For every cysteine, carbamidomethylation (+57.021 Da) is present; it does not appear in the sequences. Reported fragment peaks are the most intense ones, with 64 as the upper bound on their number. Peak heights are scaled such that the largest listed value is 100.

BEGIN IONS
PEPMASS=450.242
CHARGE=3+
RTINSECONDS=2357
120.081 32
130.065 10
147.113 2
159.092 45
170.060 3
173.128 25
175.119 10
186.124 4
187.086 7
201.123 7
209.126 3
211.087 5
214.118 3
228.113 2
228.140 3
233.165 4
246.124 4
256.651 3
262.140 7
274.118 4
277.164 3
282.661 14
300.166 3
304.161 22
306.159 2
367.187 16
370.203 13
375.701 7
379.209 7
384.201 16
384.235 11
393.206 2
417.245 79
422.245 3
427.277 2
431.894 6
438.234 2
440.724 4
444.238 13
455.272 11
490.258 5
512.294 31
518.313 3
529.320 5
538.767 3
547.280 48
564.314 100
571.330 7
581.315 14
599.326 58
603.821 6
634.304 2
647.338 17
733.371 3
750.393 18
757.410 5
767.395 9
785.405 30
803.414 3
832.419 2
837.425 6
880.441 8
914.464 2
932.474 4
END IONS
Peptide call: RLNAGSWFLER
Confidence: confident
Bonds covered: 8 of 10
Measured neutral mass: 1347.704 Da
Stretches of unproven order: R1-N3
Explained peaks: 175.12 [y1+], 304.16 [y2+], 417.25 [y3+], 209.13 [y3++], 564.31 [y4+], 282.66 [y4++], 750.39 [y5+], 375.70 [y5++], 837.43 [y6+], 384.24 [b3+], 455.27 [b4+], 228.14 [b4++], 512.29 [b5+], 256.65 [b5++], 599.33 [b6+], 300.17 [b6++], 785.41 [b7+], 393.21 [b7++], 932.47 [b8+], 733.37 [y5-NH3+], 367.19 [y5-NH3++], 581.32 [b6-H2O+], 767.40 [b7-H2O+], 384.20 [b7-H2O++], 914.46 [b8-H2O+], 427.28 [a4+], 571.33 [a6+], 757.41 [a7+], 444.24 [p-H2O+++], 246.12 [internal SW-CO], 274.12 [internal SW], 120.08 [imm. F], 159.09 [imm. W]

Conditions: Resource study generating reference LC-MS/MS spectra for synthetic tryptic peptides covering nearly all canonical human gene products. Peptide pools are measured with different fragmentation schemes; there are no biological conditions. Conditions of this sample: run type: standard. For these spectra the fragmentation method was HCD. The sample consists of synthetic peptides.